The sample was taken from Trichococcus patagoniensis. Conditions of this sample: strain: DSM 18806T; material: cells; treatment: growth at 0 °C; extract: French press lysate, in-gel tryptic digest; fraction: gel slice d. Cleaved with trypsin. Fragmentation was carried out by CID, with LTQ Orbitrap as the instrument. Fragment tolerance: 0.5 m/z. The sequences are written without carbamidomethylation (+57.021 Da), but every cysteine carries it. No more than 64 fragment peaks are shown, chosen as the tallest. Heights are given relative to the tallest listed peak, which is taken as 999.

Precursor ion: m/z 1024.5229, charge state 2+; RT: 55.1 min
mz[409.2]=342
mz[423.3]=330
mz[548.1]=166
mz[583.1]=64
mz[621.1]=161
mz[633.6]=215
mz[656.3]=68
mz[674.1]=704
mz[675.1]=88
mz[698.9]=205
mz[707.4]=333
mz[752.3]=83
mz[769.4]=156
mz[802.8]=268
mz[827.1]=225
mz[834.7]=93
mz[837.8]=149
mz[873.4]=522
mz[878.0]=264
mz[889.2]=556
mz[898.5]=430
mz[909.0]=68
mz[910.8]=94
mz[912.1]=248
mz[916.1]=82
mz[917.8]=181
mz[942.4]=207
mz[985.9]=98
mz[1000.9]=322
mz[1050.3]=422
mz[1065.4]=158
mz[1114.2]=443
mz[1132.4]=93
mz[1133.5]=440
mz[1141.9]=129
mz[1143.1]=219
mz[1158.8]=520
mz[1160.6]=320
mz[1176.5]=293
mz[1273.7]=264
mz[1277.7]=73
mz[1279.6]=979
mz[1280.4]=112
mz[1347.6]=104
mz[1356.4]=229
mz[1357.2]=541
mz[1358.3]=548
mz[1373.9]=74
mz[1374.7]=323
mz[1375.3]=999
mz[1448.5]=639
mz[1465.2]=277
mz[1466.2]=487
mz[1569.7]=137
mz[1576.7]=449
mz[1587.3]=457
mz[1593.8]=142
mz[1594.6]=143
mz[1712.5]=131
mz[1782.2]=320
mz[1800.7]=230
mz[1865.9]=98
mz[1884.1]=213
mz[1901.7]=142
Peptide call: INLLEWFNENTPDTITK [confident]
Chemical formula: C93H142N22O30; Theoretical neutral mass: 2047.0262 Da; Explained intensity: 26%; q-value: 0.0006; Source protein: Uncharacterized protein (C8U37_106103, A0A2T5IMC7); Location: 159-175
Assigned peaks:
674.1,y6
889.2,y8 +NT
1132.4,y10 +NE
1279.6,y11 +F
1594.6,y13 +EW
910.8,y15²⁺ +LL
583.1,b5
769.4,b6 +W
1273.7,b10
1374.7,b11 +T
1800.7,b15
1901.7,b16 +T
656.3,y6-H2O
752.3,b6-NH3
898.5,b7-H2O
1569.7,b13-NH3
675.1,y6 isotope
1280.4,y11 isotope